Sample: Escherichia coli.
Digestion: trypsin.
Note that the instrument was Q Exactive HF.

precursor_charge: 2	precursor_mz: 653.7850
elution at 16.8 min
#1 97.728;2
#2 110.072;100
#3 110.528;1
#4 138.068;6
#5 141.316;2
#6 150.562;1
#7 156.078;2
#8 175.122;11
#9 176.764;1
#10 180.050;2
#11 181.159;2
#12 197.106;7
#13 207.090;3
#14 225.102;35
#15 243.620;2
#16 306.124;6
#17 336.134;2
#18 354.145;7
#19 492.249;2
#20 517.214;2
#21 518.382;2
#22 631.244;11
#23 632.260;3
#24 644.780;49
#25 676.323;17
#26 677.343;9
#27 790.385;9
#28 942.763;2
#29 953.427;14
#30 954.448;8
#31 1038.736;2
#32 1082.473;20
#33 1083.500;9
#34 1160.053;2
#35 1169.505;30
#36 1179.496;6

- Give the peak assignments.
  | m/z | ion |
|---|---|
| 175.12 | y_1 |
| 492.25 | y_4 |
| 676.32 | y_6 |
| 790.39 | y_7 |
| 953.43 | y_8 |
| 1082.47 | y_9 |
| 1169.51 | y_10 |
| 225.10 | b_2 |
| 354.15 | b_3 |
| 517.21 | b_4 |
| 631.24 | b_5 |
| 207.09 | b_2-H2O |
| 336.13 | b_3-H2O |
| 197.11 | a_2 |
| 644.78 | p-H2O^2+ |
| 110.07 | Imm-H |

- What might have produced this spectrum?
  HSEYNPSSTER (prob. 99%)

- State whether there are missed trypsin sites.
  No missed sites.

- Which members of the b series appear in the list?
  b2, b3, b4 and b5.

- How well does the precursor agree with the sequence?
  With a calculated m/z of 653.7866, the error comes to -2.4 ppm.